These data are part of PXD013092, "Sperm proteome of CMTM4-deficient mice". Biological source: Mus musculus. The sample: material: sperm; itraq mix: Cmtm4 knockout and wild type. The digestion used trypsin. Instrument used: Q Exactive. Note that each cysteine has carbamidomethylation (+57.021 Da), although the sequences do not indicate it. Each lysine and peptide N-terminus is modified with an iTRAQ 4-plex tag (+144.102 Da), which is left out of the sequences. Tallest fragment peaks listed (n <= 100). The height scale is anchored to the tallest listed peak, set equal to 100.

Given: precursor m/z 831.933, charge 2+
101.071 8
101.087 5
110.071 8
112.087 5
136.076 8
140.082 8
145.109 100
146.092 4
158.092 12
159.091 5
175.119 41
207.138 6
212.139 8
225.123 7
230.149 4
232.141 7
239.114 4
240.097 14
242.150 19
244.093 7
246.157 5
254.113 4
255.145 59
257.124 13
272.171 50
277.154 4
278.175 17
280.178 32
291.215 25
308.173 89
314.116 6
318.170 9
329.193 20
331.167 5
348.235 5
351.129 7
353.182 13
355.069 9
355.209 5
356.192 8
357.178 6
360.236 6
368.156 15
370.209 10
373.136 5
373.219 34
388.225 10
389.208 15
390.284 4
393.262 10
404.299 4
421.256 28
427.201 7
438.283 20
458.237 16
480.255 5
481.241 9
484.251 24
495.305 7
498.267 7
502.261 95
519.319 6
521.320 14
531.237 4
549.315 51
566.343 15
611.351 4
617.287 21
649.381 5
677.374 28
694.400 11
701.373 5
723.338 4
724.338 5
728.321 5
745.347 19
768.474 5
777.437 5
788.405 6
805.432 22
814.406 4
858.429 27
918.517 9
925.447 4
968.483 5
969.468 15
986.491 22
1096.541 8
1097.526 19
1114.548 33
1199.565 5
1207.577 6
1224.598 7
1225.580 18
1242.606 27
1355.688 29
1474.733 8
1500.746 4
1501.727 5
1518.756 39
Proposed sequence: YLQQQLQDETPR
Confidence: 99%
Alternative assignments: none
Theoretical neutral mass: 1661.8495 Da
Share of listed intensity explained: 70%
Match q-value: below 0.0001
Neutral mass: 1661.851 Da
Identified fragments: 101.071 -> imm. Q, 112.087 -> imm. R-NH3, 136.076 -> imm. Y, 145.109 -> cleaved tag, 158.092 -> y1-NH3, 175.119 -> y1, 242.150 -> internal LQ, 244.093 -> internal QD, 255.145 -> y2-NH3, 257.124 -> internal QQ, 272.171 -> y2, 280.178 -> a1, 308.173 -> b1, 355.209 -> y3-H2O, 356.192 -> y3-NH3, 357.178 -> internal LQD, 370.209 -> internal LQQ, 373.136 -> internal QDE, 373.219 -> y3, 393.262 -> a2, 421.256 -> b2, 484.251 -> y4-H2O, 498.267 -> internal LQQQ, 502.261 -> y4, 521.320 -> a3, 549.315 -> b3, 617.287 -> y5, 649.381 -> a4, 677.374 -> b4, 728.321 -> y6-NH3, 745.347 -> y6, 777.437 -> a5, 788.405 -> b5-NH3, 805.432 -> b5, 858.429 -> y7, 918.517 -> b6, 968.483 -> y8-H2O, 969.468 -> y8-NH3, 986.491 -> y8, 1096.541 -> y9-H2O, 1097.526 -> y9-NH3, 1114.548 -> y9, 1224.598 -> y10-H2O, 1225.580 -> y10-NH3, 1242.606 -> y10, 1355.688 -> y11